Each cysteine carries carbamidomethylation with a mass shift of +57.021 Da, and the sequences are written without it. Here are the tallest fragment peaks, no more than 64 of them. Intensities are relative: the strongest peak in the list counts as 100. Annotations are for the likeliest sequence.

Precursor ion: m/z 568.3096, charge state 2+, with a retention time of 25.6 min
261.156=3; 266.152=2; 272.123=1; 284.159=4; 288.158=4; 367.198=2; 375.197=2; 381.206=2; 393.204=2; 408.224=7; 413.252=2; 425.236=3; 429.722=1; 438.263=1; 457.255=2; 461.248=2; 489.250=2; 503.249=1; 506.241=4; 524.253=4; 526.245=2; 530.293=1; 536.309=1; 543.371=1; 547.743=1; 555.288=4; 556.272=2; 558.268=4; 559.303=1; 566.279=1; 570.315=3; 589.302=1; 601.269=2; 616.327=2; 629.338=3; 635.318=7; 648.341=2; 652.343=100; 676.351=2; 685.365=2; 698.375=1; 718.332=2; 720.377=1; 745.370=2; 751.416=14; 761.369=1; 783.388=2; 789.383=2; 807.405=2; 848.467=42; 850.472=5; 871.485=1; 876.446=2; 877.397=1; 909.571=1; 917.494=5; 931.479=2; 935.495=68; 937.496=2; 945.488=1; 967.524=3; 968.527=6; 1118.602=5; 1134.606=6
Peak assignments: {"652.34": "y5", "935.50": "y8", "848.47": "y7", "751.42": "y6", "635.32": "y5-NH3", "408.22": "y3", "917.49": "y8-H2O", "288.16": "b3", "506.24": "internal-PFFN", "284.16": "internal-VSP", "555.29": "y4", "261.16": "y2", "266.15": "internal-VSP-H2O", "367.20": "b4-H2O", "559.30": "prec-H2O++"}
Peptide candidates:
1) TVSPVPFFNK (99%)
Modified residues: none | Intensity explained: 72% | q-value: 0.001 | Protein's organism: Mus musculus | Measured neutral mass: 1134.605 Da | Specificity: one end was not made by the enzyme | Residues whose order the peaks leave open: T1-V2, N9-K10

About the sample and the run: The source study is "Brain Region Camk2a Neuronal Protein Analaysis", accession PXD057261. This sample is of Mus musculus origin. Sample details: extract: BONCAT-labelled protein enrichment (DBCO beads). Proteolysis was carried out with trypsin. Which instrument? timsTOF Pro.